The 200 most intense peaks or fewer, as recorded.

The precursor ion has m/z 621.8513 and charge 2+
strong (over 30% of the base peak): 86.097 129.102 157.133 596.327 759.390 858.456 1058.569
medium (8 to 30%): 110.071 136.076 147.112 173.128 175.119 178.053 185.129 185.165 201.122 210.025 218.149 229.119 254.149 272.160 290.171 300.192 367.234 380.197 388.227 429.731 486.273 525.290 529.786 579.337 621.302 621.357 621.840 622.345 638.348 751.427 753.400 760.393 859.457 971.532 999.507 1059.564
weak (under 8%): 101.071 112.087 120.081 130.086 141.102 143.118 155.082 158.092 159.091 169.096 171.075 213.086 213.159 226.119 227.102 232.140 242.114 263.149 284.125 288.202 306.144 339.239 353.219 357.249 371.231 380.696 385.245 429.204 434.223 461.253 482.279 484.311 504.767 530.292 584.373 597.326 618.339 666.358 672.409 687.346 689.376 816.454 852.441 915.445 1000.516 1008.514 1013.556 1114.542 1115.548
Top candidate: ALSLVYAHGVGR, probability 0.99
Matched intensity: 65% | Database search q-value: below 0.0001 | Species: Amycolatopsis mediterranei | Order not fixed by the main ion series: A1-L2, G9-V10
Interpreted peaks: 86.097 Imm-L/I; 110.071 Imm-H; 112.087 Imm-R-NH3; 136.076 Imm-Y; 157.133 a2; 158.092 y1-NH3; 173.128 internal LS-CO; 175.119 y1; 185.129 b2; 185.165 internal LV-CO; 201.122 internal LS; 213.159 internal LV; 232.140 y2; 254.149 b3-H2O; 272.160 b3; 300.192 internal SLV; 357.249 a4; 367.234 b4-H2O; 380.197 y7++; 380.696 y7++ M+1; 385.245 b4; 388.227 y4; 429.731 y8++; 484.311 b5; 486.273 y9++; 525.290 y5; 529.786 y10++; 530.292 y10++ M+1; 596.327 y6; 597.326 y6 M+1; 759.390 y7; 760.393 y7 M+1; 858.456 y8; 859.457 y8 M+1; 971.532 y9; 1058.569 y10; 1059.564 y10 M+1
Looks chimeric with: KDFYAALSEAK (2+, m/z 621.82): 147.112 y1; 218.149 y2; 434.223 y4; 618.339 y6; 689.376 y7; 852.441 y8; 999.507 y9; 1114.542 y10

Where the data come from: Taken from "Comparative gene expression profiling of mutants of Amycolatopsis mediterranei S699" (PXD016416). Sample organism: Amycolatopsis mediterranei S699. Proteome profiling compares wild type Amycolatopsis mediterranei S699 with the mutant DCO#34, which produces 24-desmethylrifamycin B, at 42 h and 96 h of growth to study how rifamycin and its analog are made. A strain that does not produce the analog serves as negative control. The sample: material: cells. Proteins were proteolysed with trypsin. For these measurements the instrument was Q Exactive.